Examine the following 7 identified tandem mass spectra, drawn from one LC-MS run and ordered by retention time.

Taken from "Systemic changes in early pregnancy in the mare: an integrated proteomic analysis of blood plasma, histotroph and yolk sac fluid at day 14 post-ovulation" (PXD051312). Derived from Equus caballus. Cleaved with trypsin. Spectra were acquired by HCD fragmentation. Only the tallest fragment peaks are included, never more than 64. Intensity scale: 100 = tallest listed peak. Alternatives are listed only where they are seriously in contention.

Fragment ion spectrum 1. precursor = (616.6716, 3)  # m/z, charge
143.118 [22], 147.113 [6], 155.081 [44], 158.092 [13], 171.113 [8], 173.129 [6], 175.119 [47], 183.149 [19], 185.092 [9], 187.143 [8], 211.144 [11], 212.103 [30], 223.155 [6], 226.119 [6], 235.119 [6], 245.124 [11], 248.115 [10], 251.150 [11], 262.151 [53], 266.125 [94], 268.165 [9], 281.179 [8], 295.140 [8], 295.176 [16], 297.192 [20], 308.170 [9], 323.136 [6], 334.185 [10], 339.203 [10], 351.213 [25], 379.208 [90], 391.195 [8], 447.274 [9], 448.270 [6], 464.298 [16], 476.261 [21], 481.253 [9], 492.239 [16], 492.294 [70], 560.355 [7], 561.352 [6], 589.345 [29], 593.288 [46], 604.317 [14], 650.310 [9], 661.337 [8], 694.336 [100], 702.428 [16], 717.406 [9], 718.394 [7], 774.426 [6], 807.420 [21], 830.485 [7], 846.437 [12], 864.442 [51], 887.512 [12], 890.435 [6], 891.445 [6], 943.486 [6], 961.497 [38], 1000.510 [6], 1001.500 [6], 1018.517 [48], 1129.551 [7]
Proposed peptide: AGHIIPLQGPGLTTTESR - confident, 99%
Marked peaks:
143.118 [22] <int(GL-CO)>, 147.113 [6] <unassigned>, 155.081 [44] <int(GP)>, 158.092 [13] <y1-NH3>, 171.113 [8] <int(GL)>, 173.129 [6] <unassigned>, 175.119 [47] <y1>, 183.149 [19] <int(IP-CO)>, 185.092 [9] <unassigned>, 187.143 [8] <unassigned>, 211.144 [11] <int(IP)>, 212.103 [30] <int(GPG)>, 223.155 [6] <int(HI-CO)>, 226.119 [6] <unassigned>, 235.119 [6] <unassigned>, 245.124 [11] <y2-NH3>, 248.115 [10] <b3-H2O>, 251.150 [11] <int(HI)>, 262.151 [53] <y2>, 266.125 [94] <b3>, 268.165 [9] <int(PGL)>, 281.179 [8] <unassigned>, 295.140 [8] <unassigned>, 295.176 [16] <b6²⁺>, 297.192 [20] <unassigned>, 308.170 [9] <int(GHI)>, 323.136 [6] <unassigned>, 334.185 [10] <unassigned>, 339.203 [10] <int(PLQ)>, 351.213 [25] <a4>, 379.208 [90] <b4>, 391.195 [8] <y3>, 447.274 [9] <unassigned>, 448.270 [6] <unassigned>, 464.298 [16] <a5>, 476.261 [21] <unassigned>, 481.253 [9] <y9²⁺>, 492.239 [16] <y4>, 492.294 [70] <b5>, 560.355 [7] <unassigned>, 561.352 [6] <a6>, 589.345 [29] <b6>, 593.288 [46] <y5>, 604.317 [14] <unassigned>, 650.310 [9] <unassigned>, 661.337 [8] <unassigned>, 694.336 [100] <y6>, 702.428 [16] <b7>, 717.406 [9] <unassigned>, 718.394 [7] <unassigned>, 774.426 [6] <unassigned>, 807.420 [21] <y7>, 830.485 [7] <b8>, 846.437 [12] <y8-H2O>, 864.442 [51] <y8>, 887.512 [12] <b9>, 890.435 [6] <unassigned>, 891.445 [6] <unassigned>, 943.486 [6] <y9-H2O>, 961.497 [38] <y9>, 1000.510 [6] <y10-H2O>, 1001.500 [6] <unassigned>, 1018.517 [48] <y10>, 1129.551 [7] <y11-NH3>

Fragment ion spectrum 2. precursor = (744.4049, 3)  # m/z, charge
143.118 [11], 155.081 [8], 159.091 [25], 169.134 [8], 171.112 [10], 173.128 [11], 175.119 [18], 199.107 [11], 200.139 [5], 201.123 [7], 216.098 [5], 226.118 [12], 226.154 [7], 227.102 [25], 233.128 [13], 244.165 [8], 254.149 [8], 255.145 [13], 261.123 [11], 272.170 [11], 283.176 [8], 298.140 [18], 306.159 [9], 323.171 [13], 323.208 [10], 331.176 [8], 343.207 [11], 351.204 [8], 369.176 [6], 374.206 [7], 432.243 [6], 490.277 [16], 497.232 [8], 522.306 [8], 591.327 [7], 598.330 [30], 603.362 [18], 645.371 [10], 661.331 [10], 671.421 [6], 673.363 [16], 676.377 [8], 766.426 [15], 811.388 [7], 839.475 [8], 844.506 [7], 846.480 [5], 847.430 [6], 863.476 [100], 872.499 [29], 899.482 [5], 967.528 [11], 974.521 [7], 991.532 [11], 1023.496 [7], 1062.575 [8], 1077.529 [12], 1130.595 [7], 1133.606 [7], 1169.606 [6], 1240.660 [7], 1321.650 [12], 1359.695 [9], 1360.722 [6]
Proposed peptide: KAPPQPGPVPEAAQPYLFAPR - confident, 99%
Marked peaks:
143.118 [11] <unassigned>, 155.081 [8] <unassigned>, 159.091 [25] <unassigned>, 169.134 [8] <unassigned>, 171.112 [10] <unassigned>, 173.128 [11] <unassigned>, 175.119 [18] <y1>, 199.107 [11] <unassigned>, 200.139 [5] <b2>, 201.123 [7] <unassigned>, 216.098 [5] <unassigned>, 226.118 [12] <unassigned>, 226.154 [7] <unassigned>, 227.102 [25] <unassigned>, 233.128 [13] <unassigned>, 244.165 [8] <unassigned>, 254.149 [8] <int(GPV)>, 255.145 [13] <y2-NH3>, 261.123 [11] <unassigned>, 272.170 [11] <y2>, 283.176 [8] <unassigned>, 298.140 [18] <int(PEA)>, 306.159 [9] <unassigned>, 323.171 [13] <int(PPQ)>, 323.208 [10] <unassigned>, 331.176 [8] <unassigned>, 343.207 [11] <y3>, 351.204 [8] <int(PGPV)>, 369.176 [6] <int(PEAA)>, 374.206 [7] <int(PYL)>, 432.243 [6] <y7²⁺>, 490.277 [16] <y4>, 497.232 [8] <int(PEAAQ)>, 522.306 [8] <b5>, 591.327 [7] <unassigned>, 598.330 [30] <unassigned>, 603.362 [18] <y5>, 645.371 [10] <unassigned>, 661.331 [10] <unassigned>, 671.421 [6] <unassigned>, 673.363 [16] <unassigned>, 676.377 [8] <b7>, 766.426 [15] <y6>, 811.388 [7] <unassigned>, 839.475 [8] <unassigned>, 844.506 [7] <a9>, 846.480 [5] <unassigned>, 847.430 [6] <unassigned>, 863.476 [100] <y7>, 872.499 [29] <b9>, 899.482 [5] <unassigned>, 967.528 [11] <unassigned>, 974.521 [7] <y8-NH3>, 991.532 [11] <y8>, 1023.496 [7] <unassigned>, 1062.575 [8] <y9>, 1077.529 [12] <unassigned>, 1130.595 [7] <unassigned>, 1133.606 [7] <y10>, 1169.606 [6] <unassigned>, 1240.660 [7] <b13>, 1321.650 [12] <unassigned>, 1359.695 [9] <y12>, 1360.722 [6] <unassigned>

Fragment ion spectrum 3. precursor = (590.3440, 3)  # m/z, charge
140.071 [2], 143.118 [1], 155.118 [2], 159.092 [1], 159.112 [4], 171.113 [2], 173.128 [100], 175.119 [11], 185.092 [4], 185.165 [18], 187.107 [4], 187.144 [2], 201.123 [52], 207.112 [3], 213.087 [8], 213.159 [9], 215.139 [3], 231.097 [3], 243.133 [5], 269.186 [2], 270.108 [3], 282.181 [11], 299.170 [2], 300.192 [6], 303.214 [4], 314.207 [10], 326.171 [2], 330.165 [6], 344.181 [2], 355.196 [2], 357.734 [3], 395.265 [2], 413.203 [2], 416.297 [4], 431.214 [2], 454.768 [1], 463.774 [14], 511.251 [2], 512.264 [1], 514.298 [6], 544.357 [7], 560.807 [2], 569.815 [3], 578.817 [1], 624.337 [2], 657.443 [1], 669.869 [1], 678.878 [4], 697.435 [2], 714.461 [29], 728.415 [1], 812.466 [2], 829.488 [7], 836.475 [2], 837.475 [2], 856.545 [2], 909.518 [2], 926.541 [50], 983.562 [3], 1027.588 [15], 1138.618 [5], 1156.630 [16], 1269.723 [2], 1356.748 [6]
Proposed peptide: TVIVSIETPDGIQIKR - confident, 99%
Marked peaks:
140.071 [2] <unassigned>, 143.118 [1] <int(GI-CO)>, 155.118 [2] <unassigned>, 159.092 [1] <unassigned>, 159.112 [4] <int(VS-CO)>, 171.113 [2] <int(GI)>, 173.128 [100] <a2>, 175.119 [11] <y1>, 185.092 [4] <int(PD-CO)>, 185.165 [18] <int(VI-CO)>, 187.107 [4] <int(VS)>, 187.144 [2] <unassigned>, 201.123 [52] <b2>, 207.112 [3] <unassigned>, 213.087 [8] <int(PD)>, 213.159 [9] <int(VI)>, 215.139 [3] <int(IE-CO)>, 231.097 [3] <int(ET)>, 243.133 [5] <int(IE)>, 269.186 [2] <unassigned>, 270.108 [3] <int(PDG)>, 282.181 [11] <int(IVS-H2O)>, 299.170 [2] <int(GIQ)>, 300.192 [6] <int(IVS)>, 303.214 [4] <y2>, 314.207 [10] <b3>, 326.171 [2] <int(IET-H2O)>, 330.165 [6] <int(SIE)>, 344.181 [2] <int(IET)>, 355.196 [2] <unassigned>, 357.734 [3] <y6²⁺>, 395.265 [2] <b4-H2O>, 413.203 [2] <unassigned>, 416.297 [4] <y3>, 431.214 [2] <int(SIET)>, 454.768 [1] <y8-H2O²⁺>, 463.774 [14] <y8²⁺>, 511.251 [2] <int(PDGIQ)>, 512.264 [1] <unassigned>, 514.298 [6] <y9²⁺>, 544.357 [7] <y4>, 560.807 [2] <unassigned>, 569.815 [3] <y10-H2O²⁺>, 578.817 [1] <y10²⁺>, 624.337 [2] <int(PDGIQI)>, 657.443 [1] <y5>, 669.869 [1] <y12-H2O²⁺>, 678.878 [4] <y12²⁺>, 697.435 [2] <y6-NH3>, 714.461 [29] <y6>, 728.415 [1] <y13²⁺>, 812.466 [2] <y7-NH3>, 829.488 [7] <y7>, 836.475 [2] <unassigned>, 837.475 [2] <unassigned>, 856.545 [2] <unassigned>, 909.518 [2] <y8-NH3>, 926.541 [50] <y8>, 983.562 [3] <unassigned>, 1027.588 [15] <y9>, 1138.618 [5] <y10-H2O>, 1156.630 [16] <y10>, 1269.723 [2] <y11>, 1356.748 [6] <y12>

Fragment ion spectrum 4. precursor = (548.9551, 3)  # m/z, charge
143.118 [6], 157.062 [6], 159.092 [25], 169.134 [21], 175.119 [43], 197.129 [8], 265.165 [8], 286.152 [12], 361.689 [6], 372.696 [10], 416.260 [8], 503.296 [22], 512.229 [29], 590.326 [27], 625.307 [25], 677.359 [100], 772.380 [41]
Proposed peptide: STWHIFPVSSSIQR - confident, 99%
Marked peaks:
143.118 [6] <unassigned>, 157.062 [6] <unassigned>, 159.092 [25] <imm. W>, 169.134 [21] <int(PV-CO)>, 175.119 [43] <y1>, 197.129 [8] <int(PV)>, 265.165 [8] <unassigned>, 286.152 [12] <y2-NH3>, 361.689 [6] <unassigned>, 372.696 [10] <unassigned>, 416.260 [8] <y3>, 503.296 [22] <y4>, 512.229 [29] <b4>, 590.326 [27] <y5>, 625.307 [25] <b5>, 677.359 [100] <y6>, 772.380 [41] <b6>

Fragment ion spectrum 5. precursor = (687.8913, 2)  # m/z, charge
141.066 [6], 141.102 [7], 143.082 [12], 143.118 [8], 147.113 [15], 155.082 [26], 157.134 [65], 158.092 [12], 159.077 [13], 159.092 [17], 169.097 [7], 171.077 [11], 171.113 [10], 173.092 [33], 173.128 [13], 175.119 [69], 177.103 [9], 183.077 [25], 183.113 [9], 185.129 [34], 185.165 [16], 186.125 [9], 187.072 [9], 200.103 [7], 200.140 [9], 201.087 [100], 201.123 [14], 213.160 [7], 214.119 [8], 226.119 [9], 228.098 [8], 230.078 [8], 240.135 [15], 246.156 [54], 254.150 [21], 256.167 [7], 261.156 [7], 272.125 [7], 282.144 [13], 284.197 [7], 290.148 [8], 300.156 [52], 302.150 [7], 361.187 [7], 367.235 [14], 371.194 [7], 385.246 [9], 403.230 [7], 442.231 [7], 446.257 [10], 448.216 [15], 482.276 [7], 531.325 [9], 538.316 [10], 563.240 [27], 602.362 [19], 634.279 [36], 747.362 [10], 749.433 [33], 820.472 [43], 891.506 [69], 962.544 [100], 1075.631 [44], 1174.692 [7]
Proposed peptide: EAVIAAAFAKLDR - confident, 99%
Marked peaks:
141.066 [6] <unassigned>, 141.102 [7] <unassigned>, 143.082 [12] <int(AA)>, 143.118 [8] <int(AV-CO)>, 147.113 [15] <unassigned>, 155.082 [26] <unassigned>, 157.134 [65] <unassigned>, 158.092 [12] <y1-NH3>, 159.077 [13] <unassigned>, 159.092 [17] <unassigned>, 169.097 [7] <unassigned>, 171.077 [11] <unassigned>, 171.113 [10] <int(AV)>, 173.092 [33] <a2>, 173.128 [13] <unassigned>, 175.119 [69] <y1>, 177.103 [9] <unassigned>, 183.077 [25] <b2-H2O>, 183.113 [9] <unassigned>, 185.129 [34] <unassigned>, 185.165 [16] <int(VI-CO)>, 186.125 [9] <unassigned>, 187.072 [9] <unassigned>, 200.103 [7] <unassigned>, 200.140 [9] <int(AK)>, 201.087 [100] <b2>, 201.123 [14] <unassigned>, 213.160 [7] <int(VI)>, 214.119 [8] <int(AAA)>, 226.119 [9] <unassigned>, 228.098 [8] <unassigned>, 230.078 [8] <unassigned>, 240.135 [15] <unassigned>, 246.156 [54] <unassigned>, 254.150 [21] <unassigned>, 256.167 [7] <int(IAA)>, 261.156 [7] <unassigned>, 272.125 [7] <unassigned>, 282.144 [13] <b3-H2O>, 284.197 [7] <int(AVI)>, 290.148 [8] <y2>, 300.156 [52] <b3>, 302.150 [7] <unassigned>, 361.187 [7] <int(AAAF)>, 367.235 [14] <unassigned>, 371.194 [7] <unassigned>, 385.246 [9] <unassigned>, 403.230 [7] <y3>, 442.231 [7] <unassigned>, 446.257 [10] <y8²⁺>, 448.216 [15] <unassigned>, 482.276 [7] <unassigned>, 531.325 [9] <y4>, 538.316 [10] <y10²⁺>, 563.240 [27] <unassigned>, 602.362 [19] <y5>, 634.279 [36] <unassigned>, 747.362 [10] <unassigned>, 749.433 [33] <y6>, 820.472 [43] <y7>, 891.506 [69] <y8>, 962.544 [100] <y9>, 1075.631 [44] <y10>, 1174.692 [7] <y11>
Probable second peptide in the scan: ALLSLAKGDRSEDFGVNDDLADSDAR/4 at m/z 688.33, with 185.129: b2, 246.156: y2, 385.246: b4, 448.216: y4, 563.240: y5, 634.279: y6, 747.362: y7

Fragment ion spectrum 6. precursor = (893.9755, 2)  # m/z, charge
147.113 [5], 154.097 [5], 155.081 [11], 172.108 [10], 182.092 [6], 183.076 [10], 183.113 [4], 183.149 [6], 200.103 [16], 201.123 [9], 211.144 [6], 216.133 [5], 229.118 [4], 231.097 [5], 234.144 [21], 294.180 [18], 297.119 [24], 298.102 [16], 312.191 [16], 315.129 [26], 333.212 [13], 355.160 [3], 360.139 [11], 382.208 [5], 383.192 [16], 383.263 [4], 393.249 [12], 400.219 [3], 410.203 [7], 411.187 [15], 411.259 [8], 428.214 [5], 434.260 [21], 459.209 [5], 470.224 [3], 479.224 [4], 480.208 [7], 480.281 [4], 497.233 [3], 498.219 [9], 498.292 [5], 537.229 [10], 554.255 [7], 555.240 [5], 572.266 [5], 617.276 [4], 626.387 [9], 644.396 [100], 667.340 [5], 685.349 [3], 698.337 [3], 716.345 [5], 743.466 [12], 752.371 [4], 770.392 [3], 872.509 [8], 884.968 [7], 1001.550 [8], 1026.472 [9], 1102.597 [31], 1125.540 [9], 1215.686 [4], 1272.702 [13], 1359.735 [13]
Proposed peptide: QADLSGITEEVPLTVSK - confident, 99%
Marked peaks:
147.113 [5] <y1>, 154.097 [5] <unassigned>, 155.081 [11] <unassigned>, 172.108 [10] <a2>, 182.092 [6] <b2-H2O>, 183.076 [10] <b2-NH3>, 183.113 [4] <int(LS-H2O)>, 183.149 [6] <int(PL-CO)>, 200.103 [16] <b2>, 201.123 [9] <int(LS)>, 211.144 [6] <int(PL)>, 216.133 [5] <y2-H2O>, 229.118 [4] <int(DL)>, 231.097 [5] <int(TE)>, 234.144 [21] <y2>, 294.180 [18] <int(PLT-H2O)>, 297.119 [24] <b3-H2O>, 298.102 [16] <b3-NH3>, 312.191 [16] <int(PLT)>, 315.129 [26] <b3>, 333.212 [13] <y3>, 355.160 [3] <unassigned>, 360.139 [11] <int(TEE)>, 382.208 [5] <unassigned>, 383.192 [16] <unassigned>, 383.263 [4] <unassigned>, 393.249 [12] <unassigned>, 400.219 [3] <a4>, 410.203 [7] <b4-H2O>, 411.187 [15] <b4-NH3>, 411.259 [8] <int(VPLT)>, 428.214 [5] <b4>, 434.260 [21] <y4>, 459.209 [5] <int(TEEV)>, 470.224 [3] <unassigned>, 479.224 [4] <unassigned>, 480.208 [7] <unassigned>, 480.281 [4] <unassigned>, 497.233 [3] <b5-H2O>, 498.219 [9] <b5-NH3>, 498.292 [5] <int(PLTVS)>, 537.229 [10] <unassigned>, 554.255 [7] <b6-H2O>, 555.240 [5] <b6-NH3>, 572.266 [5] <b6>, 617.276 [4] <unassigned>, 626.387 [9] <y6-H2O>, 644.396 [100] <y6>, 667.340 [5] <b7-H2O>, 685.349 [3] <b7>, 698.337 [3] <unassigned>, 716.345 [5] <unassigned>, 743.466 [12] <y7>, 752.371 [4] <unassigned>, 770.392 [3] <unassigned>, 872.509 [8] <y8>, 884.968 [7] <p-H2O²⁺>, 1001.550 [8] <y9>, 1026.472 [9] <b10-H2O>, 1102.597 [31] <y10>, 1125.540 [9] <b11-H2O>, 1215.686 [4] <y11>, 1272.702 [13] <y12>, 1359.735 [13] <y13>

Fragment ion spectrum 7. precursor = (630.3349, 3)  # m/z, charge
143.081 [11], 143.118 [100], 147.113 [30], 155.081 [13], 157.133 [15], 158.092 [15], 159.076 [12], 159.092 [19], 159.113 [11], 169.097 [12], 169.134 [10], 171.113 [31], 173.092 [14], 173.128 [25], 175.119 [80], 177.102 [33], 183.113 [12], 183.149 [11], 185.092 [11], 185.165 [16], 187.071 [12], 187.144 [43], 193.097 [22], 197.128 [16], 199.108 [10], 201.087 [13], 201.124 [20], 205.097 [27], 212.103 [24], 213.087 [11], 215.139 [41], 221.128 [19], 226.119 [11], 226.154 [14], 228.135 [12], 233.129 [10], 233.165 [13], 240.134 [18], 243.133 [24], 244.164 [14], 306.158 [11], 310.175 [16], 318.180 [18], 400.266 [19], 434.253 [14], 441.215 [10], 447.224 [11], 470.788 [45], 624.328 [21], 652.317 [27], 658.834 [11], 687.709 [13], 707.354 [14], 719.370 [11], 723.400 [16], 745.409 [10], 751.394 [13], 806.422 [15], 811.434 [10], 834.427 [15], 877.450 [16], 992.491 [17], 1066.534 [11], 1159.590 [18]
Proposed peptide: AVGFLEIGYQKELMYK - fairly confident, 90%
Marked peaks:
143.081 [11] <unassigned>, 143.118 [100] <a2>, 147.113 [30] <y1>, 155.081 [13] <unassigned>, 157.133 [15] <unassigned>, 158.092 [15] <unassigned>, 159.076 [12] <unassigned>, 159.092 [19] <unassigned>, 159.113 [11] <unassigned>, 169.097 [12] <unassigned>, 169.134 [10] <unassigned>, 171.113 [31] <b2>, 173.092 [14] <unassigned>, 173.128 [25] <unassigned>, 175.119 [80] <unassigned>, 177.102 [33] <unassigned>, 183.113 [12] <unassigned>, 183.149 [11] <unassigned>, 185.092 [11] <unassigned>, 185.165 [16] <unassigned>, 187.071 [12] <unassigned>, 187.144 [43] <unassigned>, 193.097 [22] <unassigned>, 197.128 [16] <unassigned>, 199.108 [10] <unassigned>, 201.087 [13] <unassigned>, 201.124 [20] <unassigned>, 205.097 [27] <unassigned>, 212.103 [24] <unassigned>, 213.087 [11] <unassigned>, 215.139 [41] <unassigned>, 221.128 [19] <unassigned>, 226.119 [11] <unassigned>, 226.154 [14] <unassigned>, 228.135 [12] <b3>, 233.129 [10] <unassigned>, 233.165 [13] <unassigned>, 240.134 [18] <unassigned>, 243.133 [24] <unassigned>, 244.164 [14] <unassigned>, 306.158 [11] <unassigned>, 310.175 [16] <y2>, 318.180 [18] <unassigned>, 400.266 [19] <unassigned>, 434.253 [14] <unassigned>, 441.215 [10] <y3>, 447.224 [11] <unassigned>, 470.788 [45] <unassigned>, 624.328 [21] <p-H2O³⁺>, 652.317 [27] <unassigned>, 658.834 [11] <unassigned>, 687.709 [13] <unassigned>, 707.354 [14] <unassigned>, 719.370 [11] <unassigned>, 723.400 [16] <unassigned>, 745.409 [10] <unassigned>, 751.394 [13] <unassigned>, 806.422 [15] <unassigned>, 811.434 [10] <y6>, 834.427 [15] <unassigned>, 877.450 [16] <unassigned>, 992.491 [17] <unassigned>, 1066.534 [11] <unassigned>, 1159.590 [18] <y9>